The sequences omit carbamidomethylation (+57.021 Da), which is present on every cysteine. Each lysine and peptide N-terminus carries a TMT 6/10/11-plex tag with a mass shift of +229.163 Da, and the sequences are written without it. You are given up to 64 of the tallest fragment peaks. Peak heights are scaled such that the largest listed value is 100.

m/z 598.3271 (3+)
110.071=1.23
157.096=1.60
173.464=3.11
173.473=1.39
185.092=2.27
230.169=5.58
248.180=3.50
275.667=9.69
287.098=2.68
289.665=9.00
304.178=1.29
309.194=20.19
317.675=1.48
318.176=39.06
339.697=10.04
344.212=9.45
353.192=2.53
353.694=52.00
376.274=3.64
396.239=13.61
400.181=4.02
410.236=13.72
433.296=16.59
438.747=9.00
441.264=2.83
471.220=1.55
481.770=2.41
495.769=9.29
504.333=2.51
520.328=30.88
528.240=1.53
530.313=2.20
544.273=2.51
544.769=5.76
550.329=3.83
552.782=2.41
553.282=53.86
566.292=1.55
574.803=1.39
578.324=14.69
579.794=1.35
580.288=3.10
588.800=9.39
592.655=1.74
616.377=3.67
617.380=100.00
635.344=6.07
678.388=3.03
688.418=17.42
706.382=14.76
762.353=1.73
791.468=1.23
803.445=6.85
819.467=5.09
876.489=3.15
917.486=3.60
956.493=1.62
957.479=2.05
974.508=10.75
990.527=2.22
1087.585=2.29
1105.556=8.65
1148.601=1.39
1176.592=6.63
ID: NPHGAIGNDAPSGK
Estimated probability: 99%
PTMs: only the fixed ones
Chemical formula: C71[13C]8H127N21[15N]2O24
Precursor error: -2.2 ppm
Explained intensity: 89%
Cleavages seen: 13 of 13
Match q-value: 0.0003
Observed mass: 1791.959 Da
Residues whose order the peaks leave open: none
Marked peaks: 110.071: immonium H | 157.096: int PS-CO | 185.092: int PS | 230.169: tag ion | 287.098: int GND | 289.665: b3^2 | 309.194: y4^2 | 318.176: b4^2 | 344.212: b1 | 353.694: b5^2 | 376.274: y1 | 400.181: int IGND | 410.236: b6^2 | 433.296: y2 | 438.747: b7^2 | 441.264: b2 | 495.769: b8^2 | 520.328: y3 | 544.273: b9-H2O^2 | 544.769: b9-NH3^2 | 550.329: a3 | 553.282: b9^2 | 578.324: b3 | 579.794: b10-H2O^2 | 580.288: b10-NH3^2 | 588.800: b10^2 | 592.655: precursor-NH3^3 | 617.380: y4 | 635.344: b4 | 678.388: a5 | 688.418: y5 | 706.382: b5 | 791.468: a6 | 803.445: y6 | 819.467: b6 | 876.489: b7 | 917.486: y7 | 956.493: y8-H2O | 957.479: y8-NH3 | 974.508: y8 | 990.527: b8 | 1087.585: y9 | 1105.556: b9 | 1148.601: a10 | 1176.592: b10

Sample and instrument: The sample material stems from Thermochaetoides thermophila. The protein sample was treated with trypsin for digestion. Fragmentation: HCD; instrument: Q Exactive Plus.